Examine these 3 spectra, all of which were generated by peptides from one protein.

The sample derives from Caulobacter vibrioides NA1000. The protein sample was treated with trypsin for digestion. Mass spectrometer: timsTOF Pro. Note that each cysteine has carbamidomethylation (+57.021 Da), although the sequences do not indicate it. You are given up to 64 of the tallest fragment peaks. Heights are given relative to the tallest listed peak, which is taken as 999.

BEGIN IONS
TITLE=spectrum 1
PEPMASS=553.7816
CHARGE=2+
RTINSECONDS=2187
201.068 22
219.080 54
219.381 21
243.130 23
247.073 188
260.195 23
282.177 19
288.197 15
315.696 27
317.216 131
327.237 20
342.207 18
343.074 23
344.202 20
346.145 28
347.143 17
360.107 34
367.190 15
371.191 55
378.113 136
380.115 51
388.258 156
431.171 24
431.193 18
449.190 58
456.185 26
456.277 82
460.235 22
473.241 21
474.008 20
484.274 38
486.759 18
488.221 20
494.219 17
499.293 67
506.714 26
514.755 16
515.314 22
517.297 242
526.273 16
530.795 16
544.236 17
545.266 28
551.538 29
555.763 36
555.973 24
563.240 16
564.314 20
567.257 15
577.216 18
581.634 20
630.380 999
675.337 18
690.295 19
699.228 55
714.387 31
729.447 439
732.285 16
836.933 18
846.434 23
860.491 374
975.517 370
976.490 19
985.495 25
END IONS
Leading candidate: MDMVIEAGLK - 0.99
Annotated peaks: 219.08 = a2 | 247.07 = b2 | 260.20 = y2 | 315.70 = y6^2 | 317.22 = y3 | 344.20 = MVI internal | 346.15 = DMV internal | 360.11 = b3-H2O | 371.19 = IEAG internal | 378.11 = b3 | 388.26 = y4 | 473.24 = MVIE internal | 499.29 = y5-H2O | 517.30 = y5 | 545.27 = precursor-NH3^2 | 630.38 = y6 | 729.45 = y7 | 860.49 = y8 | 975.52 = y9

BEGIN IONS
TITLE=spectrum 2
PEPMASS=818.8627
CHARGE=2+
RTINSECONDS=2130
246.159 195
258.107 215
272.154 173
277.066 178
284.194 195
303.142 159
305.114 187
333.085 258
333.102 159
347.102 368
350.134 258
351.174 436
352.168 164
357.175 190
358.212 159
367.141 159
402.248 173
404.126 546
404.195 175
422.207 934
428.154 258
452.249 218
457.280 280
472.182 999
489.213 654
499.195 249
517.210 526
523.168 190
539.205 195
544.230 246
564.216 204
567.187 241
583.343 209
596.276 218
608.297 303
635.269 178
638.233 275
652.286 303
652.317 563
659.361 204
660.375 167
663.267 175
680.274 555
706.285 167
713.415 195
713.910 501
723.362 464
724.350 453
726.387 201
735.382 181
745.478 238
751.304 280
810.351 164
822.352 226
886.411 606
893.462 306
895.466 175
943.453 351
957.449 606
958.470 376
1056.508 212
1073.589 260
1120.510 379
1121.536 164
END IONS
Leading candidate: LGCDAYAYAMVAM[+15.9949]GK - 0.98
Annotated peaks: 333.09 = GCD internal | 347.10 = CDA internal | 350.13 = DAY internal | 351.17 = y3 | 358.21 = y4-CH4SO | 404.13 = GCDA internal | 404.20 = y4-H2O | 422.21 = y4 | 428.15 = b4-H2O | 457.28 = y5-CH4SO | 489.21 = a5 | 499.20 = b5-H2O | 517.21 = b5 | 596.28 = y11^2 | 652.32 = y6 | 680.27 = b6 | 723.36 = y7 | 751.30 = b7 | 810.35 = precursor-NH3^2 | 886.41 = y8 | 957.45 = y9 | 1120.51 = y10

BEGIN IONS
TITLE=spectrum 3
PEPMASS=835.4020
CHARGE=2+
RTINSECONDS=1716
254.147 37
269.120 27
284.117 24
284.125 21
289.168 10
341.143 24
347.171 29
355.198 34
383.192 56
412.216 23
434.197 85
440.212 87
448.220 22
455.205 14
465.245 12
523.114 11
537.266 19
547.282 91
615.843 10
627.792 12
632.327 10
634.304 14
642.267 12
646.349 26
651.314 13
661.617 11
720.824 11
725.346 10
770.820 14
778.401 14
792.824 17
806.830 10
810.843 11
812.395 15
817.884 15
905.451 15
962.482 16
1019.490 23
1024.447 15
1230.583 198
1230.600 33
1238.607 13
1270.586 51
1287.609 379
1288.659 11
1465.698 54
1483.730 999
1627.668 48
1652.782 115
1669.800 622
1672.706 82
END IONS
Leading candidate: GEPVGPNGGQMVISGDR - 0.99
Annotated peaks: 284.13 = b3 | 347.17 = y3 | 355.20 = a4 | 383.19 = b4 | 412.22 = a5 | 434.20 = y4 | 440.21 = b5 | 465.25 = PVGPN internal | 537.27 = b6 | 547.28 = y5 | 646.35 = y6 | 651.31 = b7 | 905.45 = y8 | 962.48 = y9 | 1019.49 = y10 | 1024.45 = b11 | 1230.58 = y12 | 1270.59 = y13-NH3 | 1287.61 = y13 | 1465.70 = y15-H2O | 1483.73 = y15 | 1669.80 = precursor

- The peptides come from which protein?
  Histidinol-phosphatase (CCNA_02335, A0A0H3CA67).

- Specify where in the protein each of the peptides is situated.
  LGCDAYAYAMVAMGK (200-214), MDMVIEAGLK (215-224), GEPVGPNGGQMVISGDR (247-263).

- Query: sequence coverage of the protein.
  The covered part amounts to 42 of 278 residues (15%).